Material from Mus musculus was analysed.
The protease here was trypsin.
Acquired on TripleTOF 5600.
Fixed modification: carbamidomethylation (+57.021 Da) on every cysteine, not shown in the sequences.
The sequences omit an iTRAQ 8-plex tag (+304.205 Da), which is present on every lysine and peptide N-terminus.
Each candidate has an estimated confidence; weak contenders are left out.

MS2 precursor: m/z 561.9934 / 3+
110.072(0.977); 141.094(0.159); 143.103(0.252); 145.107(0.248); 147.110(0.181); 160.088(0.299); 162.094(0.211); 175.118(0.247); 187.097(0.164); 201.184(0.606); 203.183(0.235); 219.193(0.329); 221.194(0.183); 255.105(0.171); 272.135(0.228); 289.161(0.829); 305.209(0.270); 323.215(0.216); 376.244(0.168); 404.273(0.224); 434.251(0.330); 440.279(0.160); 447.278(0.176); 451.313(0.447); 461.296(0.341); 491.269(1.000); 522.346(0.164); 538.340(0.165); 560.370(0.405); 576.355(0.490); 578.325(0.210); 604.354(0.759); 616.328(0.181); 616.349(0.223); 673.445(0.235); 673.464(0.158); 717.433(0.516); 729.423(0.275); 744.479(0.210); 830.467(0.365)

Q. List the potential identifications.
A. EGIIHTLIVDNR
Reliability: 99%

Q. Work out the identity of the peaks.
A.
mz,ion
110.072,H immonium
175.118,y1
272.135,y2-NH3
289.161,y2
305.209,intact tag
434.251,b1
491.269,b2
576.355,a3
604.354,b3
616.349,y5
717.433,b4
729.423,y6
830.467,y7

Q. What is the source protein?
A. Fas apoptotic inhibitory molecule 1 (Faim, Q9WUD8), residues 161 to 172 (not unique: other genes encoding it, 1).

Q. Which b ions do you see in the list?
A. b1, b2, b3 and b4.

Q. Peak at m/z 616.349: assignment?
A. That peak, m/z 616.349, is y5: the last 5 residues (IVDNR), charge 1+.

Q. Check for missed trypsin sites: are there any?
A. Missed sites: 0.